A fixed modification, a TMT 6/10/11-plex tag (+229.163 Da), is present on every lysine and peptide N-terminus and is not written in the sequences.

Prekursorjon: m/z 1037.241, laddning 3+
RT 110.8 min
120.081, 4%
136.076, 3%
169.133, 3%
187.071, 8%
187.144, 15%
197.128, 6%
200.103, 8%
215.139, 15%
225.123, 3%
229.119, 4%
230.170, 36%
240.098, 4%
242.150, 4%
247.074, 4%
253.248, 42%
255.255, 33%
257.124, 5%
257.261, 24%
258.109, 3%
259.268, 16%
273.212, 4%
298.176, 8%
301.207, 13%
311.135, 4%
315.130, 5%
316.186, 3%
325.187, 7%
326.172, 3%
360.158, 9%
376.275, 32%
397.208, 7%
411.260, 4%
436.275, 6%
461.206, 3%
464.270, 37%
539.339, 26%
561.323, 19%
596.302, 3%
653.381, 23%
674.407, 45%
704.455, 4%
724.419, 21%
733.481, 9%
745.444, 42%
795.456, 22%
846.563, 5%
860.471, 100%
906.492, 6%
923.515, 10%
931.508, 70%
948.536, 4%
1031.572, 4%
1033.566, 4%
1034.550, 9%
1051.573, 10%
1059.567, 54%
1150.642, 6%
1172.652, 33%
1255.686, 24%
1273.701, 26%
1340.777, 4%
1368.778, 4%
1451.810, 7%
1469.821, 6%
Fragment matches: 376.275: y1 +K, 539.339: y2 +Y, 653.381: y3 +N, 724.419: y4 +A, 795.456: y5 +A, 923.515: y6 +Q, 1051.573: y7 +Q, 1150.642: y8 +V, 301.207: b1 +A, 464.270: b2 +Y, 561.323: b3 +P, 674.407: b4 +L, 745.444: b5 +A, 860.471: b6 +D, 931.508: b7 +A, 1059.567: b8 +Q, 1172.652: b9 +L, 1273.701: b10 +T, 906.492: y6-NH3, 1034.550: y7-NH3, 1255.686: b10-H2O, 1368.778: b11-H2O, 1469.821: b12-H2O, 273.212: a1, 436.275: a2, 1031.572: precursor-NH3+++, 187.071: int. AD, 187.144: int. LT-CO, 197.128: int. LT-H2O, 200.103: int. AQ, 215.139: int. LT, 229.119: int. DL, 242.150: int. QL, 247.074: int. MD, 257.124: int. QQ, 258.109: int. ADA, 298.176: int. TIT-H2O, 315.130: int. DAQ, 316.186: int. TIT, 360.158: int. IMD, 397.208: int. PLAD, 461.206: int. TIMD, 596.302: int. PLADAQ, 136.076: imm. Y, 230.170: whole tag
Best match: AYPLADAQLTITIMDLVQQAANYK [very high]
Formula: C135[13C]8H231N31[15N]2O41S
Calculated monoisotopic mass: 3108.6935 Da
Backbone bonds with an ion: 18 of 23
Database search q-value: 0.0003
Order taken from the database: I11-L16

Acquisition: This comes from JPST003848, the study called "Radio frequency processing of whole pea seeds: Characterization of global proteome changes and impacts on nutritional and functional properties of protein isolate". Species: Lathyrus oleraceus subsp. oleraceus. Experimental condition: material: seed protein isolate. Protein digestion was performed with trypsin. Recorded on Q Exactive.